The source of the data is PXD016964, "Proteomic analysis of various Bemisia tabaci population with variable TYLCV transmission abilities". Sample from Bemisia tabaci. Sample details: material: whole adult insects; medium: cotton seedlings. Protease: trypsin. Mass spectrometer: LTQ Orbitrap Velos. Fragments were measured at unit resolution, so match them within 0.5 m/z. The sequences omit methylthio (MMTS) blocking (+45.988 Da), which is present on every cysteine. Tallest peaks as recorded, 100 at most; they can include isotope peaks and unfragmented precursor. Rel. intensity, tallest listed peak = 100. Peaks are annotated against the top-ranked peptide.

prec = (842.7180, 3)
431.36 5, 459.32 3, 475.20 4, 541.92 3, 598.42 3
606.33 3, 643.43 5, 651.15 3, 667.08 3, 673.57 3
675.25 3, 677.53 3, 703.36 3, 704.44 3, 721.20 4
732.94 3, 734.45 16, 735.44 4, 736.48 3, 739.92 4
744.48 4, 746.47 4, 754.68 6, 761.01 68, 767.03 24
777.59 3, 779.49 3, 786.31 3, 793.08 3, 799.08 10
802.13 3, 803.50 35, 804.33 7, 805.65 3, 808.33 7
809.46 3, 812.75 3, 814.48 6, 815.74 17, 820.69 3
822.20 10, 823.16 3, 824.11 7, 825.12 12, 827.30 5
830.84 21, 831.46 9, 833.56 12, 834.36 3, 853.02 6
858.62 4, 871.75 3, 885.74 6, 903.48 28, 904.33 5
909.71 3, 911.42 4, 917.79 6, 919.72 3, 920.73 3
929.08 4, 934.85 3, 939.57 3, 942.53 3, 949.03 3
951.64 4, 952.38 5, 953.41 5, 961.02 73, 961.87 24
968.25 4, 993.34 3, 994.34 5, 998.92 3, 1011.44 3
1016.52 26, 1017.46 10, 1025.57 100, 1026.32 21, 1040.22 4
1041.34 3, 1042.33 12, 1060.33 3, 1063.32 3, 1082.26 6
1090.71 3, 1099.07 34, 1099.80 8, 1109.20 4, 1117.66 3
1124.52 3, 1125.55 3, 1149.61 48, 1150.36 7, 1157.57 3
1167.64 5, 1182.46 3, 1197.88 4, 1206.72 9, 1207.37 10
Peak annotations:
y13++	803.50
y16++	961.02
y17++	1025.57
y18++	1099.07
y19++	1149.61
y19+++	767.03
y20++	1207.37
b5	606.33
b7	822.20
b10	1182.46
y17-H2O++	1016.52
y15++ or b8-H2O	903.48
b7 isotope	823.16
Proposed sequence: LDTFEDTVNM(+15.99)YVFEEMVDGKK
Estimated probability: 95%
Modified residues: oxidation on M10; Formula: C111H168N24O39S2; Calculated monoisotopic mass: 2525.1342 Da; Error: -0.8 ppm; Intensity explained: 43%; Order not fixed by the main ion series: D6-T7, N9-M10, Y11-K21